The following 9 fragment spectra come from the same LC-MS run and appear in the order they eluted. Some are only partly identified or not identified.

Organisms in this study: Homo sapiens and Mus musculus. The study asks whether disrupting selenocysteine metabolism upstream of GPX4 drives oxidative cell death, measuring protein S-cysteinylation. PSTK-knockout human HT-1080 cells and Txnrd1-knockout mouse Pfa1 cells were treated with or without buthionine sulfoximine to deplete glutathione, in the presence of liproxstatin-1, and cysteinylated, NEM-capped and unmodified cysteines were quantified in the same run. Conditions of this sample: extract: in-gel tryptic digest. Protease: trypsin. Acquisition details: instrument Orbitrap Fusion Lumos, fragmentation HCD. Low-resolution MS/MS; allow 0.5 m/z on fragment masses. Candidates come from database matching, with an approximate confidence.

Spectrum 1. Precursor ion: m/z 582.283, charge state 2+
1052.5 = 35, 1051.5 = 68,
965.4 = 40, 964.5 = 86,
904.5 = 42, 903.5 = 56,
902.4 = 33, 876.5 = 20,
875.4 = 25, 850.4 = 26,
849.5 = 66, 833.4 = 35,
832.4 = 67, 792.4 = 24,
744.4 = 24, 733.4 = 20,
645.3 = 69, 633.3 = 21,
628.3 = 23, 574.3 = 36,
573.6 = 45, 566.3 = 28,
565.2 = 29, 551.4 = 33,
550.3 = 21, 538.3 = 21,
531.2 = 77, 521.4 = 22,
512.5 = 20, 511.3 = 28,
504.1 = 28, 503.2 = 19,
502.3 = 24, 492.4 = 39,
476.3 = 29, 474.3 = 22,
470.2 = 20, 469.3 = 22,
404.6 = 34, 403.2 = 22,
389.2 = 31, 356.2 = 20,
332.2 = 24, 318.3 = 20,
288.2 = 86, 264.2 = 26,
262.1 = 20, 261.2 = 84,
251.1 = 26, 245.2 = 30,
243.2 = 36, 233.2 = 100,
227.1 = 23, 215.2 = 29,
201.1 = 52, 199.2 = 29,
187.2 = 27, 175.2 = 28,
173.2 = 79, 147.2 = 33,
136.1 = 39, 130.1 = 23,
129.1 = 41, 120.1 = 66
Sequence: [Acetyl]-AFAAQEDLEK - 80%
Explained peaks: a(2) = 233.2, b(2) = 261.2, b(5) = 531.2, y(7) = 832.4, immonium F = 120.1, y(8) = 903.5, prec-H2O++ = 573.6, y(1)-H2O = 129.1, b(2)-H2O = 243.2, y(7) 13C = 833.4, y(1) = 147.2, y(3) = 389.2, b(3) = 332.2, y(6)-NH3 = 744.4, b(4) = 403.2, y(5) = 633.3

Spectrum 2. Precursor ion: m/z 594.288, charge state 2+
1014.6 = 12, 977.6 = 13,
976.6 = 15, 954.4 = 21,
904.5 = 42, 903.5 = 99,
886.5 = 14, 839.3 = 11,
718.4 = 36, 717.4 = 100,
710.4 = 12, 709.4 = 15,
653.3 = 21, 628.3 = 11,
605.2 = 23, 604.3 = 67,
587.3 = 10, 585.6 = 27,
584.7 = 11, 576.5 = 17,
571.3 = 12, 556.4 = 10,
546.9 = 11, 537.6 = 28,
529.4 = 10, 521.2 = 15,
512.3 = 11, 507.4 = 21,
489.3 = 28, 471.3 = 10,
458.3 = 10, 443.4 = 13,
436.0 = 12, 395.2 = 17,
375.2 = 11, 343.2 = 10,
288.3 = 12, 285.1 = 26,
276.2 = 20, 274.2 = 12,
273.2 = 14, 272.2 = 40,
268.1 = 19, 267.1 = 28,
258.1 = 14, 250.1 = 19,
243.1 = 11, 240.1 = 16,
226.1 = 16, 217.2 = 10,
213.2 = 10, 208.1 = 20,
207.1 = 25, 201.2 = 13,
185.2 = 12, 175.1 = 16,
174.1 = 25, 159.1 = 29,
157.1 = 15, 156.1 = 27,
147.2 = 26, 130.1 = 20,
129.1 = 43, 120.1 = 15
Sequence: [Acetyl]-NQWIDNVEK - 90%
Explained peaks: y(6) = 717.4, y(7) = 903.5, y(5) = 604.3, a(1) = 129.1, y(7) 13C = 904.5, y(6) 13C = 718.4, immonium W = 159.1, b(2)-H2O = 267.1, y(4) = 489.3, prec-H2O++ = 585.6, b(2) = 285.1, y(1) = 147.2, y(5) 13C = 605.2, y(2) = 276.2, b(1) = 157.1, y(7)-NH3 = 886.5, y(2)-H2O = 258.1, y(3) = 375.2, y(5)-NH3 = 587.3, b(3) or y(4)-H2O = 471.3

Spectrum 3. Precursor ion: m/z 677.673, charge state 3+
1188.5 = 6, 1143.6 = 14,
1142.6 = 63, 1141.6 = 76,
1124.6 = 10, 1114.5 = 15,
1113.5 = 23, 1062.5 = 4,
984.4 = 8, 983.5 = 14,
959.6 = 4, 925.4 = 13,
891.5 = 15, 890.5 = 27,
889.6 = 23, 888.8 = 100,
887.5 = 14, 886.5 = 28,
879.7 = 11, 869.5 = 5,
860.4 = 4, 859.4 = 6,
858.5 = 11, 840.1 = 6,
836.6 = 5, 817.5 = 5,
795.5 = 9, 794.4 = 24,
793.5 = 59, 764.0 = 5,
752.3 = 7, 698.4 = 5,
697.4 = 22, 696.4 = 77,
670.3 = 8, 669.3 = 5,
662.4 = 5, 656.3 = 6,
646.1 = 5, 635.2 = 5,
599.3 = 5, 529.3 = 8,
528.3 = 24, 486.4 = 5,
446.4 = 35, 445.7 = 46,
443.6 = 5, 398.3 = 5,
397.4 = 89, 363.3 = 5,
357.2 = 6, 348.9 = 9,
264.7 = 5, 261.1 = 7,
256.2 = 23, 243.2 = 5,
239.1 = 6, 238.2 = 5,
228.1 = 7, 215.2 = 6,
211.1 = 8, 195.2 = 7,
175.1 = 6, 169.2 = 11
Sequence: [Acetyl]-VNPFRPGDSEPPPAPGAQR - 65%
Explained peaks: y(17)++ = 888.8, y(8)++ = 397.4, y(7) = 696.4, b(10) = 1141.6, b(10) 13C = 1142.6, y(8) = 793.5, y(9)++ = 445.7, y(9) = 890.5, y(8) 13C = 794.4, y(5) = 528.3, b(2) = 256.2, y(7) 13C = 697.4, y(9) 13C = 891.5, b(8) = 925.4, y(17)-H2O++ = 879.7, y(7)++ = 348.9, y(5) 13C = 529.3, a(2) = 228.1, y(1) = 175.1, b(5) = 656.3, b(2)-NH3 = 239.1, y(16)++ = 840.1, y(3)-NH3 = 357.2, b(2)-H2O = 238.2, y(5)++ = 264.7, y(6) = 599.3

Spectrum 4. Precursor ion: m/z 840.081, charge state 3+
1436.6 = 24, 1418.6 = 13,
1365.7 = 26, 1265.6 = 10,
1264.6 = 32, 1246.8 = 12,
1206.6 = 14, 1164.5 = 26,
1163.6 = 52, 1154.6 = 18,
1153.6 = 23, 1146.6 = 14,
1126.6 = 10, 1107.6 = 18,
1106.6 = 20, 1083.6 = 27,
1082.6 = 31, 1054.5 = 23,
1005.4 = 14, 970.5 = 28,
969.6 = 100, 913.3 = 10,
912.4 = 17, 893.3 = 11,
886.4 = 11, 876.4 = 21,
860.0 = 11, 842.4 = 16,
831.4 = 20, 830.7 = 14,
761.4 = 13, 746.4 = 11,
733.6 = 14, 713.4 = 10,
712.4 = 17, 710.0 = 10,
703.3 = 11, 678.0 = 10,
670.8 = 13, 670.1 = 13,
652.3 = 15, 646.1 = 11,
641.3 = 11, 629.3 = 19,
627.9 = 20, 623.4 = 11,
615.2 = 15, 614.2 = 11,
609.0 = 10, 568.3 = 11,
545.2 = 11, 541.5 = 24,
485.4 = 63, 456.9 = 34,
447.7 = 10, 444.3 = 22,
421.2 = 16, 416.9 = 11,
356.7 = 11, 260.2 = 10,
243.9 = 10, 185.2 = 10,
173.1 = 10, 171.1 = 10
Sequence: [Acetyl]-RAAAASAAEAGIATTGTEDSDDALLK - 80%
Explained peaks: b(11) = 969.6, b(11)++ = 485.4, y(11) = 1163.6, b(10)++ = 456.9, y(12) = 1264.6, b(12) = 1082.6, b(11) 13C = 970.5, b(12) 13C = 1083.6, y(11) 13C = 1164.5, y(13) = 1365.7, y(14) = 1436.6, b(13) = 1153.6, y(4) = 444.3, y(8) = 876.4, y(10) = 1106.6, b(14)++ = 627.9, b(13) 13C = 1154.6, b(8) = 712.4, b(10) = 912.4, b(9)++ = 421.2, y(9) = 1005.4, y(7) = 761.4, b(7)-H2O = 623.4, b(7) = 641.3, b(13)-H2O++ = 568.3, b(8)++ = 356.7, y(14)-H2O++ = 710.0, a(1) or b(3)++ = 171.1, y(2) = 260.2, b(10) 13C = 913.3, y(12) 13C = 1265.6, b(8) 13C = 713.4

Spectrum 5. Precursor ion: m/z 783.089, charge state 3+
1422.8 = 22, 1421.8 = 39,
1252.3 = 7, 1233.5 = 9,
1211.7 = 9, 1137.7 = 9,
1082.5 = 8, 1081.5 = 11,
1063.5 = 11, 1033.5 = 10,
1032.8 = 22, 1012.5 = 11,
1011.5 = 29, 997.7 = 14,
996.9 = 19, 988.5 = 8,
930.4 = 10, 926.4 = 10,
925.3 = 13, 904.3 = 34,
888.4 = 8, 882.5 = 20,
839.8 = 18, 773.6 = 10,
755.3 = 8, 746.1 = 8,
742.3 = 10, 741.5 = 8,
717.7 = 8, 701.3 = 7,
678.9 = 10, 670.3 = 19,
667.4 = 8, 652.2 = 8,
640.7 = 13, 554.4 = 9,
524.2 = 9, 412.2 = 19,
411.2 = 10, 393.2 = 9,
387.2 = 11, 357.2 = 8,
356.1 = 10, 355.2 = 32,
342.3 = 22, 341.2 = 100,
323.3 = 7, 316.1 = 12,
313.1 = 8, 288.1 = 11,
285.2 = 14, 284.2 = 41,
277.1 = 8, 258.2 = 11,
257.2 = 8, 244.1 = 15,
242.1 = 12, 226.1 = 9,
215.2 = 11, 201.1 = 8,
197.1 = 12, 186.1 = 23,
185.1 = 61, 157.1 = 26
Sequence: [Acetyl]-AAVAWEAGKPLSIEEIEVAPPK - 90%
Explained peaks: y(3) = 341.2, b(2) = 185.1, b(3) = 284.2, y(13) = 1421.8, y(17)++ = 904.3, b(4) = 355.2, y(9) = 1011.5, a(2) = 157.1, y(19)++ = 1032.8, y(13) 13C = 1422.8, y(8) = 882.5, y(4) = 412.2, b(6) = 670.3, y(16)++ = 839.8, y(2) = 244.1, y(9) 13C = 1012.5, b(4) 13C = 356.1, y(2)-H2O = 226.1, y(11) = 1211.7, b(7) = 741.5, b(6)-H2O = 652.2, y(3)-H2O = 323.3

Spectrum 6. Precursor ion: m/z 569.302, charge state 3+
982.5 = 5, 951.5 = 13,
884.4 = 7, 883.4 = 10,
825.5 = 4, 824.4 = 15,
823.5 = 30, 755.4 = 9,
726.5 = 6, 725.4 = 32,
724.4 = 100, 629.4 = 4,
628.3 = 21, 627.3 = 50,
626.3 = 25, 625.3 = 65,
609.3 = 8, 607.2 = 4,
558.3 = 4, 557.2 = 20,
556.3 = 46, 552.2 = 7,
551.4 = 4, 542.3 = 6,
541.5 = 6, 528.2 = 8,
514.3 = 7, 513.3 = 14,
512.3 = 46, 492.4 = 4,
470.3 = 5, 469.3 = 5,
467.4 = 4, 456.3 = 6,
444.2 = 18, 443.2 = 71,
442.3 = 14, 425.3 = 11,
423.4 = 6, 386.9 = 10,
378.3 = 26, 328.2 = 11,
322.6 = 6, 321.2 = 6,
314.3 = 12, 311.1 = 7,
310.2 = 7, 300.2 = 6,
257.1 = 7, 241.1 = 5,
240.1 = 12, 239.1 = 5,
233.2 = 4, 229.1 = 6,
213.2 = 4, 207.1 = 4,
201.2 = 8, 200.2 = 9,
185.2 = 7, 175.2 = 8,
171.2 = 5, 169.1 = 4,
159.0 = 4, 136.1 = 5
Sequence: [Acetyl]-VWDLAQQVVLSSYR - 90%
Explained peaks: y(6) = 724.4, b(3) = 443.2, y(5) = 625.3, b(5) = 627.3, b(4) = 556.3, y(4) = 512.3, y(6) 13C = 725.4, y(7) = 823.5, b(6)++ = 378.3, y(5) 13C = 626.3, b(5) 13C = 628.3, b(4) 13C = 557.2, b(3) 13C = 444.2, y(7) 13C = 824.4, b(7)++ = 442.3, y(4) 13C = 513.3, y(8) = 951.5, b(5)++ = 314.3, y(3) = 425.3, b(2) = 328.2, b(7) = 883.4, b(6) = 755.4, y(1) = 175.2, a(4) = 528.2, b(2)-H2O = 310.2, b(7) 13C = 884.4, a(2) = 300.2, y(2)-NH3 = 321.2, b(9)++ = 541.5, b(8) = 982.5, immonium Y = 136.1, immonium W = 159.0

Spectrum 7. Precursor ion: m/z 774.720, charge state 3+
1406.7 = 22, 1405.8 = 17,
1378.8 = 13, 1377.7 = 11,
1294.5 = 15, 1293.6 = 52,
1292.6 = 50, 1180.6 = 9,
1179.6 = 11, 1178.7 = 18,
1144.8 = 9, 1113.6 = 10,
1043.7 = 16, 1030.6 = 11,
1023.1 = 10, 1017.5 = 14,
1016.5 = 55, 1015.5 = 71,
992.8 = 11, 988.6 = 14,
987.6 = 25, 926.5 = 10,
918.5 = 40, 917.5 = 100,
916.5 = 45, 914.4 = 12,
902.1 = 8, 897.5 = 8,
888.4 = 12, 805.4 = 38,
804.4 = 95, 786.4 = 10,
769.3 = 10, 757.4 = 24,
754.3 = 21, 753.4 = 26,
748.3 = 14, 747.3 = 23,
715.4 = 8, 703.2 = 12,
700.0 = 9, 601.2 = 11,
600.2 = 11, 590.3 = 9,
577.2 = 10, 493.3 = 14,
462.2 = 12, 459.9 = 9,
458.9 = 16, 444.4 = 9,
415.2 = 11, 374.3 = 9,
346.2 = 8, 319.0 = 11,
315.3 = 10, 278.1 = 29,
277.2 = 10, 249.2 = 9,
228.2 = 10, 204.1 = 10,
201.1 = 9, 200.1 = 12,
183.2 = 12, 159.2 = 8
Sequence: [Acetyl]-RFFPYYVYNIIGGLDEEGK - 85%
Explained peaks: y(9) = 917.5, y(8) = 804.4, b(7) = 1015.5, b(7) 13C = 1016.5, b(9) = 1292.6, b(6) = 916.5, y(9) 13C = 918.5, y(8) 13C = 805.4, b(5) = 753.4, y(7) = 747.3, y(13) = 1406.7, b(8) = 1178.7, b(10) = 1405.8, b(6)++ = 458.9, b(3) = 493.3, y(7) 13C = 748.3, y(4) = 462.2, b(8) 13C = 1179.6, y(10) = 1030.6, y(3)-H2O = 315.3, y(5) = 577.2, y(2) = 204.1, y(8)-H2O = 786.4, b(4) = 590.3, y(11) = 1144.8, y(7)++ = 374.3, b(2) = 346.2

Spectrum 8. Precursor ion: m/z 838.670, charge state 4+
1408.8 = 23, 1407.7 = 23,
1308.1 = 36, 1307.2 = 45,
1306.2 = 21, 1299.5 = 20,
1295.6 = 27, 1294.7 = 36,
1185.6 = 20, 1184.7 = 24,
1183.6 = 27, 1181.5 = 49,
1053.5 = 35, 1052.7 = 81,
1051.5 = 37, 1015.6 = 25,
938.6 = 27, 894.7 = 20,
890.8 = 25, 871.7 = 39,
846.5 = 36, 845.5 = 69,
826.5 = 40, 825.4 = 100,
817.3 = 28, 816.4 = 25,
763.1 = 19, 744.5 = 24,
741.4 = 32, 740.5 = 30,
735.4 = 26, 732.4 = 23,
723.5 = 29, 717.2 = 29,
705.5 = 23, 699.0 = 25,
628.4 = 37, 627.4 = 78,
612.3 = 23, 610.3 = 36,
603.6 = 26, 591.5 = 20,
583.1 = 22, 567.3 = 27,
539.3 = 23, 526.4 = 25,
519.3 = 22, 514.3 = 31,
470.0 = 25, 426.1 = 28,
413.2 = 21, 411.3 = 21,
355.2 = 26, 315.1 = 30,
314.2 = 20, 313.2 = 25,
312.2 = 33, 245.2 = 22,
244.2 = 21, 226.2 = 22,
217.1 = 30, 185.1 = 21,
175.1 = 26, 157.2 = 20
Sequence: ALQSNIIPFC[Nethylmaleimide]DEVM[Oxidation]QLLLENLGNENVHR isolated at M+1 - 50%; alternatively ALQSNILPFC[Nethylmaleimide]DEVM[Oxidation]QLLLENLGNENVHR isolated at M+1 - 50%
The sequence fits with Ile and with Leu.
Explained peaks (top candidate): y(7) = 825.4, y(9) = 1052.7, b(6) = 627.4, y(10) = 1181.5, y(7) 13C = 826.5, b(6) 13C = 628.4, y(11) = 1294.7, b(6)-NH3 = 610.3, y(9) 13C = 1053.5, y(2) = 312.2, b(5) = 514.3, b(7) = 740.5, y(8) = 938.6, y(11) 13C = 1295.6, y(1) = 175.1, y(8)++ = 470.0, y(12) 13C = 1408.8, y(12) = 1407.7, y(7)++ = 413.2, b(2) = 185.1, y(3) = 411.3, y(21)++ = 1306.2, y(10)++ = 591.5

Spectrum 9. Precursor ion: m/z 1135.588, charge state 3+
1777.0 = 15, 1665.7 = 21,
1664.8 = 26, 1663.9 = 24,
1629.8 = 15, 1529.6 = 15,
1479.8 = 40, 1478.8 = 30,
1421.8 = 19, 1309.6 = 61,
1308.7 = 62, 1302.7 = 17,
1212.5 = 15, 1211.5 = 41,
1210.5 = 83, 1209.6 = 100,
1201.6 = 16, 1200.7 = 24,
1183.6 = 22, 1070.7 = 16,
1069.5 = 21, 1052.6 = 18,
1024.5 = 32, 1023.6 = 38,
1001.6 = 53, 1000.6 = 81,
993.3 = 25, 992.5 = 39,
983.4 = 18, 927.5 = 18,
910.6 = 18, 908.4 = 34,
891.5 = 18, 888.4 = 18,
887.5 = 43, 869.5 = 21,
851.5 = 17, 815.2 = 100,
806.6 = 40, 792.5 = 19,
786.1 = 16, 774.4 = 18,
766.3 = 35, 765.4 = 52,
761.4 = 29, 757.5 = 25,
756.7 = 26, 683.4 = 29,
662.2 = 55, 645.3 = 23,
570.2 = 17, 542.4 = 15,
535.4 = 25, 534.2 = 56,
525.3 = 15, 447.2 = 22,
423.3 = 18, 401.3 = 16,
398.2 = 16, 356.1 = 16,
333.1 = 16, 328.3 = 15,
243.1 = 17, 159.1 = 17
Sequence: [Acetyl]-KQDATSTIISITNNVIGQGLVWDFVQSNWK - 80%
Explained peaks: b(15)++ = 815.2, y(9) = 1209.6, y(9) 13C = 1210.5, b(9) = 1000.6, y(10) = 1308.7, y(10) 13C = 1309.6, y(4) = 534.2, y(5) = 662.2, b(9) 13C = 1001.6, b(14)++ = 765.4, b(8) = 887.5, b(27)++ = 1479.8, b(19)++ = 992.5, y(8) = 1023.6, y(7) = 908.4, y(8) 13C = 1024.5, y(12) = 1478.8, y(6) = 761.4, y(14) 13C = 1664.8, y(4) 13C = 535.4, y(14) = 1663.9, b(11) = 1200.7, y(5)-NH3 or a(6) = 645.3, y(3) = 447.2, b(11)-NH3 = 1183.6, b(8)-H2O = 869.5, y(11) = 1421.8, b(8) 13C = 888.4, b(9)-NH3 or b(19)-H2O++ = 983.4, b(7) = 774.4, y(18)++ = 1052.6, immonium W = 159.1, b(4)++ = 243.1, b(11) 13C = 1201.6, y(2) = 333.1, b(29)++ = 1629.8, y(15) = 1777.0